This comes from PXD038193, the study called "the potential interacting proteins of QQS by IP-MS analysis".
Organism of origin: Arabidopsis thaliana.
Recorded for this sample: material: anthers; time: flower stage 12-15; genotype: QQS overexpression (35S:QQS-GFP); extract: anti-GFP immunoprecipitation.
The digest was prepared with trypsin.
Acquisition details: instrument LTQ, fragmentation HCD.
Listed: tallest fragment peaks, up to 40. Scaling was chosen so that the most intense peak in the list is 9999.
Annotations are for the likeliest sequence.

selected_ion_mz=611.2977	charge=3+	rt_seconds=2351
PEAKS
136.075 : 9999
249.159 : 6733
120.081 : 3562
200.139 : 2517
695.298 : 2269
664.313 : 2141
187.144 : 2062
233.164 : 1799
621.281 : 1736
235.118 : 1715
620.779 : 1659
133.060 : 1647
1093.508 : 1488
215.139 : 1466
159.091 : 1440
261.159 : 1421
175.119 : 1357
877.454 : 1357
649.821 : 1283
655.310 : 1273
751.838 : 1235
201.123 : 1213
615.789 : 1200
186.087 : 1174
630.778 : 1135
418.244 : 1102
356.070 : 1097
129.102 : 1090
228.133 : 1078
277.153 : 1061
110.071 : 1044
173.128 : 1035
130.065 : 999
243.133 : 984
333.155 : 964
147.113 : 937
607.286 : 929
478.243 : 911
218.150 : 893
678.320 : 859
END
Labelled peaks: 175.119 [y1]; 478.243 [y4]; 607.286 [y5]; 678.320 [y6]; 1093.508 [y10]; 615.789 [y11²⁺]; 664.313 [y12²⁺]; 277.153 [b2]; 655.310 [y12-H2O²⁺]; 249.159 [a2]; 215.139 [int. IE-CO]; 235.118 [int. PH]; 243.133 [int. IE]; 110.071 [immonium H]; 136.075 [immonium Y]; 159.091 [immonium W]
Ranking: {"YIEVPHGATWAEATMR": "99%"}
Bonds covered: 8 of 15 | Precursor neutral mass: 1830.871 Da | Order not fixed by the main ion series: Y1-I2, E3-V4, G7-W10, A13-M15